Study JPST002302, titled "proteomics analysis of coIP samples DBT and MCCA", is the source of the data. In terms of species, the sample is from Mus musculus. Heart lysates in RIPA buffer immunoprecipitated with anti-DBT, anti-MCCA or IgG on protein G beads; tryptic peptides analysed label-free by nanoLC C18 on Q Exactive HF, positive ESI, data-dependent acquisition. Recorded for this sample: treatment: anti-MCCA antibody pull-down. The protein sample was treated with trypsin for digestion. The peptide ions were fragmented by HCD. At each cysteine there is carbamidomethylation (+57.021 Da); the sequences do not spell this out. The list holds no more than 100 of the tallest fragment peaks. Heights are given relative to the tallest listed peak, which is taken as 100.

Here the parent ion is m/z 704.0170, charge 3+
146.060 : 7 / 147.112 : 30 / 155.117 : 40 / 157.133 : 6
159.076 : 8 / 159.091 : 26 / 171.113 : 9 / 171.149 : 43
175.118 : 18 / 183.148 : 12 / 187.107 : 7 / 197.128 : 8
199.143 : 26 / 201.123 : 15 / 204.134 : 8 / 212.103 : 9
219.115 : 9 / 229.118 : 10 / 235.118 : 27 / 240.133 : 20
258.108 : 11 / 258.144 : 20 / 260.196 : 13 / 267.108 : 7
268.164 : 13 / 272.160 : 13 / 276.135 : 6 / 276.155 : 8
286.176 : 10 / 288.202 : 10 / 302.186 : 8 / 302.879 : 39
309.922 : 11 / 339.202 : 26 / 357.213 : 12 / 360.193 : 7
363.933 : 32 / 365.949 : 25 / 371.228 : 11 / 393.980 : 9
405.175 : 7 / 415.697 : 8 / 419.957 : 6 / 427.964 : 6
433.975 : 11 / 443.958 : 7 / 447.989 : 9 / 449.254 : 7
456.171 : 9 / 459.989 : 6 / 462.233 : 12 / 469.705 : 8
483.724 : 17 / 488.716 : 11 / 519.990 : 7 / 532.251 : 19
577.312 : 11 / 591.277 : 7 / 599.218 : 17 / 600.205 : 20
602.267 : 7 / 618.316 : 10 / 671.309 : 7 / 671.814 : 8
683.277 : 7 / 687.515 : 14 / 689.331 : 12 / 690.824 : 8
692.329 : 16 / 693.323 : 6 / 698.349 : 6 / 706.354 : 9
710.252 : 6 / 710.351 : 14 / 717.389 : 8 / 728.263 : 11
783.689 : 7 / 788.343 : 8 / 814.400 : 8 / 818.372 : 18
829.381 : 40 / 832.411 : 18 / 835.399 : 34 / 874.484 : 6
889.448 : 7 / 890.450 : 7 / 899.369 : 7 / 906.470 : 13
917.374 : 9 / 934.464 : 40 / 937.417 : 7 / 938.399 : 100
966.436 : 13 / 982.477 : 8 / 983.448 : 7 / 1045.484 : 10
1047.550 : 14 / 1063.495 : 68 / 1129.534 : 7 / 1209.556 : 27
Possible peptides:
  (+26.02)-KFFQEEVIPHHTEWEK	highly likely
Explained intensity: 36% | Cleavages seen: 15 of 15 | Protein match: Long-chain specific acyl-CoA dehydrogenase, mitochondrial (Acadl, P51174) | Location: 66-81 | Organism: Mus musculus | Residues the ladder does not order: none
Assignments: y1 at 147.112, y2 at 276.155, y3 at 462.233, y4 at 591.277, y5 at 692.329, y6 at 829.381, y7 at 966.436, y7++ at 483.724, y8 at 1063.495, y8++ at 532.251, b1 at 155.117, b2 at 302.186, b3 at 449.254, b4 at 577.312, b5 at 706.354, b6 at 835.399, b7 at 934.464, b8 at 1047.550, b15++ at 982.477, y2-H2O at 258.144, y8-H2O at 1045.484, b5-NH3 at 689.331, b6-NH3 at 818.372, a7 at 906.470, int FQE at 405.175, int PHHTE at 602.267, int PHHTEW at 788.343, imm W at 159.091